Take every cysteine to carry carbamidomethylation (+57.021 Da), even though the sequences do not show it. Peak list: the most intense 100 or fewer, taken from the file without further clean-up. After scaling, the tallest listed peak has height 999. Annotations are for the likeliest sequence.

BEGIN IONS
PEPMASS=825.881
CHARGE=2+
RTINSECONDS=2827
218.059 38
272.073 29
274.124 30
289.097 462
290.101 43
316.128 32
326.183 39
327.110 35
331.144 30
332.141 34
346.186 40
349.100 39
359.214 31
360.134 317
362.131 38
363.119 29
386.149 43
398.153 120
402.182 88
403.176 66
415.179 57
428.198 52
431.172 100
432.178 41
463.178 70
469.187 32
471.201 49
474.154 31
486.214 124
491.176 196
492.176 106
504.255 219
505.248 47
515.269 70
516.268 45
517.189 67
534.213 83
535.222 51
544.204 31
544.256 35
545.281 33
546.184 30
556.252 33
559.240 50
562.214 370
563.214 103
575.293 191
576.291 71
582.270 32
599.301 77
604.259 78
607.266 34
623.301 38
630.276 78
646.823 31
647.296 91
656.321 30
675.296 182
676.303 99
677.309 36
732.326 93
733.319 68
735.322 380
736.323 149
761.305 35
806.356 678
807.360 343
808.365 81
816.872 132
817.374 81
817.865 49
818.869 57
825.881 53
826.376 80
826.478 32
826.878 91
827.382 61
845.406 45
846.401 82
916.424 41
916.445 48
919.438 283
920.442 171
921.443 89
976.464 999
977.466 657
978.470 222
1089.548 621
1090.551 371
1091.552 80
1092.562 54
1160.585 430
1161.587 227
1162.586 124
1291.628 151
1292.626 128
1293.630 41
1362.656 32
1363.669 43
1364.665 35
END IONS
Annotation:
ion	m/z
y3 +GNR	346.186
y5 +GT	504.255
y6 +A	575.293
y7 +C	735.322
y8 +A	806.356
y9 +L	919.438
y10 +G	976.464
y11 +L	1089.548
y11^2	545.281
y12 +A	1160.585
y13 +M	1291.628
y14 +A	1362.656
b2 +CG	218.059
b3 +A	289.097
b4 +A	360.134
b5 +M	491.176
b6 +A	562.214
b7 +L	675.296
b8 +G	732.326
b9 +L	845.406
b10 +A	916.445
b6-H2O	544.204
a4	332.141
a5	463.178
parent-H2O^2	816.872
parent^2	825.881
internal AAM	274.124
internal GAAM	331.144
internal GLAC	402.182
b3 M+1	290.101
b5 M+1	492.176
b6 M+1	563.214
y6 M+1	576.291
b7 M+1	676.303
b7 M+2	677.309
y7 M+1	736.323
y8 M+1	807.360
y8 M+2	808.365
parent-H2O^2 M+1	817.374
parent^2 M+1	826.376
parent^2 M+2	826.878
parent^2 M+3	827.382
y9 M+1	920.442
y9 M+2	921.443
y10 M+1	977.466
y10 M+2	978.470
y11 M+1	1090.551
y11 M+2	1091.552
y11 M+3	1092.562
y12 M+1	1161.587
y12 M+2	1162.586
y13 M+1	1292.626
y13 M+2	1293.630
y14 M+1	1363.669
y14 M+2	1364.665
Proposed sequence: CGAAMALGLACAGTGNR
ID confidence: high
Molecular formula: C64H111N23O22S3
Theoretical neutral mass: 1649.7436 Da
Bond coverage: 12 of 16

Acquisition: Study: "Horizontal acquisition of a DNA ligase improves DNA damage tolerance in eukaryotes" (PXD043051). The biological source of the sample is Adineta vaga. Recorded for this sample: material: whole animal soluble protein extract. The protease here was trypsin. The instrument used was timsTOF Pro.